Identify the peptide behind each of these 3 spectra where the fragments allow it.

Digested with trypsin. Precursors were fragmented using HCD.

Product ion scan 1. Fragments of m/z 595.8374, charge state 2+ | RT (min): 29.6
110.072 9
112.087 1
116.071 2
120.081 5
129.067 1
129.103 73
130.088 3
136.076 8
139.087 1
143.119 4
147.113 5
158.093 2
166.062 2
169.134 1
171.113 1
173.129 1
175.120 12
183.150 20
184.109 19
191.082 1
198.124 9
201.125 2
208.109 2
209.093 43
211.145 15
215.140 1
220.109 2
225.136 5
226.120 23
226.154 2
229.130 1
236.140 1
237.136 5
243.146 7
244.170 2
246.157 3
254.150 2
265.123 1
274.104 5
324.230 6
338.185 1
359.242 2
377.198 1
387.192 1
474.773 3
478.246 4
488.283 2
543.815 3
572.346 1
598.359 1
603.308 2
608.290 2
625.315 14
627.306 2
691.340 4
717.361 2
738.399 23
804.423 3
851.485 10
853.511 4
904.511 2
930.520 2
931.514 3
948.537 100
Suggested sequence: NKPIIFTMAR, probability 50%; alternatively NKPILFTMAR, probability 50%
Neutral mass: 1189.660 Da
Interpreted peaks under the best match:
110.072 9 unknown
112.087 1 immonium R-NH3
116.071 2 unknown
120.081 5 immonium F
129.067 1 unknown
129.103 73 unknown
130.088 3 unknown
136.076 8 unknown
139.087 1 unknown
143.119 4 unknown
147.113 5 unknown
158.093 2 y1-NH3
166.062 2 unknown
169.134 1 unknown
171.113 1 unknown
173.129 1 unknown
175.120 12 y1
183.150 20 internal-PI-CO
184.109 19 unknown
191.082 1 unknown
198.124 9 unknown
201.125 2 unknown
208.109 2 unknown
209.093 43 unknown
211.145 15 internal-PI
215.140 1 unknown
220.109 2 unknown
225.136 5 b2-H2O
226.120 23 b2-NH3
226.154 2 internal-KP
229.130 1 y2-NH3
236.140 1 unknown
237.136 5 unknown
243.146 7 b2
244.170 2 unknown
246.157 3 y2
254.150 2 unknown
265.123 1 unknown
274.104 5 unknown
324.230 6 internal-PII
338.185 1 unknown
359.242 2 unknown
377.198 1 y3
387.192 1 unknown
474.773 3 y8 2+
478.246 4 y4
488.283 2 unknown
543.815 3 unknown
572.346 1 internal-PIIFT
598.359 1 unknown
603.308 2 unknown
608.290 2 y5-NH3
625.315 14 y5
627.306 2 unknown
691.340 4 unknown
717.361 2 unknown
738.399 23 y6
804.423 3 unknown
851.485 10 y7
853.511 4 unknown
904.511 2 unknown
930.520 2 y8-H2O
931.514 3 y8-NH3
948.537 100 y8

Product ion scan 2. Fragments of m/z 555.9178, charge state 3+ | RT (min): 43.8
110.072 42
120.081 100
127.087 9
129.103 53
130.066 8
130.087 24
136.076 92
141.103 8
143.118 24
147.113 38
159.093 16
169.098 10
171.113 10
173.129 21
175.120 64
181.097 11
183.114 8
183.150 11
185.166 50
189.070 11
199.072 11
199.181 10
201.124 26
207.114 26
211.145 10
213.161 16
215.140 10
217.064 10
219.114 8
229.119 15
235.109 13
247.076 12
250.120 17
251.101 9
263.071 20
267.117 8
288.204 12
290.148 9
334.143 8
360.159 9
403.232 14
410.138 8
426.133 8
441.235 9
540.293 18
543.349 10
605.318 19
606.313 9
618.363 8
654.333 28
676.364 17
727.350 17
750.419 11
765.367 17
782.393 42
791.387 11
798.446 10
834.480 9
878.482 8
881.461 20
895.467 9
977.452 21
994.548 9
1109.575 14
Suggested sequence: M(+15.99)DYMDLVQNHIDR, probability 60%; alternatively MDYM(+15.99)DLVQNHIDR, probability 40%
Neutral mass: 1664.732 Da
Interpreted peaks under the best match:
110.072 42 immonium H
120.081 100 unknown
127.087 9 unknown
129.103 53 unknown
130.066 8 unknown
130.087 24 unknown
136.076 92 immonium Y
141.103 8 unknown
143.118 24 unknown
147.113 38 unknown
159.093 16 unknown
169.098 10 unknown
171.113 10 unknown
173.129 21 unknown
175.120 64 y1
181.097 11 unknown
183.114 8 unknown
183.150 11 unknown
185.166 50 unknown
189.070 11 unknown
199.072 11 b2-CH4SO
199.181 10 unknown
201.124 26 unknown
207.114 26 unknown
211.145 10 unknown
213.161 16 unknown
215.140 10 unknown
217.064 10 unknown
219.114 8 unknown
229.119 15 unknown
235.109 13 unknown
247.076 12 unknown
250.120 17 unknown
251.101 9 unknown
263.071 20 b2
267.117 8 unknown
288.204 12 unknown
290.148 9 y2
334.143 8 unknown
360.159 9 internal-MDL
403.232 14 y3
410.138 8 internal-DYM
426.133 8 b3
441.235 9 y7 2+
540.293 18 y4
543.349 10 unknown
605.318 19 unknown
606.313 9 unknown
618.363 8 unknown
654.333 28 y5
676.364 17 unknown
727.350 17 unknown
750.419 11 unknown
765.367 17 y6-NH3
782.393 42 y6
791.387 11 unknown
798.446 10 unknown
834.480 9 unknown
878.482 8 unknown
881.461 20 y7
895.467 9 unknown
977.452 21 unknown
994.548 9 y8
1109.575 14 y9

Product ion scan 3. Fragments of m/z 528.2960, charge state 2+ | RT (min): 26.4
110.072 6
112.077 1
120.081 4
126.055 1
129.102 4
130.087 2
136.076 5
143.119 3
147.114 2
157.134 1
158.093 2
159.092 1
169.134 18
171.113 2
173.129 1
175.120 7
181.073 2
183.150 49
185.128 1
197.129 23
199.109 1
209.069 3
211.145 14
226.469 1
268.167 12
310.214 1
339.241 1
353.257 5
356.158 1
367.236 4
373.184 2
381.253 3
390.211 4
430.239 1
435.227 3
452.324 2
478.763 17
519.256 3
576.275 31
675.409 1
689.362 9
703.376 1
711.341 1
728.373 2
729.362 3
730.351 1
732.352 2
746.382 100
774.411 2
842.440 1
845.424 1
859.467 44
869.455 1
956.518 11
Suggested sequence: VPLGIGENTR, probability 50%; alternatively VPIGIGENTR, probability 50%
Neutral mass: 1054.577 Da
Interpreted peaks under the best match:
110.072 6 unknown
112.077 1 unknown
120.081 4 unknown
126.055 1 unknown
129.102 4 unknown
130.087 2 unknown
136.076 5 unknown
143.119 3 internal-LG-CO
147.114 2 unknown
157.134 1 unknown
158.093 2 y1-NH3
159.092 1 unknown
169.134 18 a2
171.113 2 internal-LG
173.129 1 unknown
175.120 7 y1
181.073 2 unknown
183.150 49 internal-PL-CO
185.128 1 unknown
197.129 23 b2
199.109 1 unknown
209.069 3 unknown
211.145 14 internal-PL
226.469 1 unknown
268.167 12 internal-PLG
310.214 1 b3
339.241 1 a4
353.257 5 unknown
356.158 1 unknown
367.236 4 b4
373.184 2 y3-NH3
381.253 3 internal-PLGI
390.211 4 y3
430.239 1 y8 2+
435.227 3 unknown
452.324 2 unknown
478.763 17 y9 2+
519.256 3 y4
576.275 31 y5
675.409 1 unknown
689.362 9 y6
703.376 1 unknown
711.341 1 unknown
728.373 2 y7-H2O
729.362 3 y7-NH3
730.351 1 unknown
732.352 2 unknown
746.382 100 y7
774.411 2 unknown
842.440 1 y8-NH3
845.424 1 unknown
859.467 44 y8
869.455 1 unknown
956.518 11 y9